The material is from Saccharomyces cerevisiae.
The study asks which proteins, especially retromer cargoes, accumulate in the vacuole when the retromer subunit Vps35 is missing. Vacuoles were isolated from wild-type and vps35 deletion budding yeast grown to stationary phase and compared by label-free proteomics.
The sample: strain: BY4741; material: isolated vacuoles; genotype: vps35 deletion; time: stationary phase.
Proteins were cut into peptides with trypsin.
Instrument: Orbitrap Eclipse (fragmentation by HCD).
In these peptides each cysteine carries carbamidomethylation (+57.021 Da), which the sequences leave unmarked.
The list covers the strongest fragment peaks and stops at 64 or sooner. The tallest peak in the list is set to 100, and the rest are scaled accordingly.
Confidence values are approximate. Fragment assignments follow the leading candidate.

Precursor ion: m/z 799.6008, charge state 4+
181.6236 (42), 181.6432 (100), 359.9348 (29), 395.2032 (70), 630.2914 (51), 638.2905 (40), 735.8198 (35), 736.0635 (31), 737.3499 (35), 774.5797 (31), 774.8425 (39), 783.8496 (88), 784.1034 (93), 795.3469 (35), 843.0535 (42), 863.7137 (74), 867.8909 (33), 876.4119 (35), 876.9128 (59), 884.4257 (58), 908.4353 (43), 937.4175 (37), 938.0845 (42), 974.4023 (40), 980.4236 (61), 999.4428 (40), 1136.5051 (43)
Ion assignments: y3 at 395.20; y5 at 638.29; y6 at 737.35; y7 at 884.43; y8 at 999.44; y9 at 1136.51; y15^2 at 876.41; y16^3 at 630.29; y22^3 at 863.71; y15-17^2 at 867.89; prec-17^4 at 795.35; y15^2 iso1 at 876.91
Peptide matches:
1. TGVEGYHDEDGFHGVAM(ox)LQHDFVQDYGR	90%
Modifications: oxidation on M17
Chemical formula: C139H195N39O47S
Mass error: -1.5 ppm
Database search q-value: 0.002
Source protein: Alpha-1,2-mannosyltransferase MNN2 (MNN2, P38069)
Protein positions: 420-447
Order not fixed by the main ion series: T1-Y6, H7-F12, G14-Q19, Q24-D25, Y26-R28